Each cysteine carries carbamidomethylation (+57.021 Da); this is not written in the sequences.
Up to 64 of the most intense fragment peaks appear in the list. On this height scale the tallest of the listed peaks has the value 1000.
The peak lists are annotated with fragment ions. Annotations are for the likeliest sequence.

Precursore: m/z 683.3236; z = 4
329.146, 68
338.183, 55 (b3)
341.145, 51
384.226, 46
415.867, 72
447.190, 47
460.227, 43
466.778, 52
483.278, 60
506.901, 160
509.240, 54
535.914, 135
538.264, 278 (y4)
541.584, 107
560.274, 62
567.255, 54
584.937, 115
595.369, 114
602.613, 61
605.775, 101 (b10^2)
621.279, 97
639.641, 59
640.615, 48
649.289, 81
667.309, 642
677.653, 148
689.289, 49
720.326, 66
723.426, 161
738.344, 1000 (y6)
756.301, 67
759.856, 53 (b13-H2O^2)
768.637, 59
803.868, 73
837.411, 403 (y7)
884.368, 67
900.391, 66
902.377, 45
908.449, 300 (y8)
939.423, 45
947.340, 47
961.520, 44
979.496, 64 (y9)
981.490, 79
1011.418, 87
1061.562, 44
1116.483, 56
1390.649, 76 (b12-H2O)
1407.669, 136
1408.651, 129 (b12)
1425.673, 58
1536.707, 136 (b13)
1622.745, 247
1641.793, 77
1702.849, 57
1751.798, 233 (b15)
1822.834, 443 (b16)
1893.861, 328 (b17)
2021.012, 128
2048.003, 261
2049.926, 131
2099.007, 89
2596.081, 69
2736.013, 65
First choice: TVHQNSVFHCPTQSQAAVAESFER
Assignment confidence: probable, 90%
Modifications: only the fixed ones | Share of listed intensity explained: 43% | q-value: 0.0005 | Measured neutral mass: 2729.265 Da | Residues whose order the peaks leave open: T1-H3, Q4-C10, P11-T12, S14-Q15, A19-E20, S21-R24

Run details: This sample is of Homo sapiens origin. Peptides were produced with trypsin as the protease. The mass spectrometer used for acquisition was timsTOF Pro. The software merged each recognised isotope cluster into one peak at charge 1.